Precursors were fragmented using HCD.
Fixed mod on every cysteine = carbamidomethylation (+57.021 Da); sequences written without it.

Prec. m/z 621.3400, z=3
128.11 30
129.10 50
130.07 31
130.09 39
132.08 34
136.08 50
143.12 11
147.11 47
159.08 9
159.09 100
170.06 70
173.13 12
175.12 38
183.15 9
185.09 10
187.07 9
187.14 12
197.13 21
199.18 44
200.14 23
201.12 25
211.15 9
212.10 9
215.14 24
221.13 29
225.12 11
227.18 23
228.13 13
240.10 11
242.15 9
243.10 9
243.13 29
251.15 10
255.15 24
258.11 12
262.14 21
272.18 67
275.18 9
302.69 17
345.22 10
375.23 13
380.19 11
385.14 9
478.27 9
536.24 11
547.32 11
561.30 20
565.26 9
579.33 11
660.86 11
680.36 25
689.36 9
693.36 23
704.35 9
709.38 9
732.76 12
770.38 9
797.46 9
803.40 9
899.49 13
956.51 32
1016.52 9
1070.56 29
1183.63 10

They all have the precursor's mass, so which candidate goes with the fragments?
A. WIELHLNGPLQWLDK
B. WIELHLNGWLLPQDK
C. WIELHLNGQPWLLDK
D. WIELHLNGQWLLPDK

A: WIELHLNGPLQWLDK.

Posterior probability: 99%
Fragment annotation:
y(1)-H2O: 129.10
y(1)-NH3: 130.09
y(1): 147.11
imm. W: 159.09
y(2): 262.14
a(2): 272.18
y(3): 375.23
int ELH: 380.19
y(4): 561.30
y(11) 2+: 660.86
y(5): 689.36
y(7): 899.49
y(8): 956.51
y(9): 1070.56
y(10): 1183.63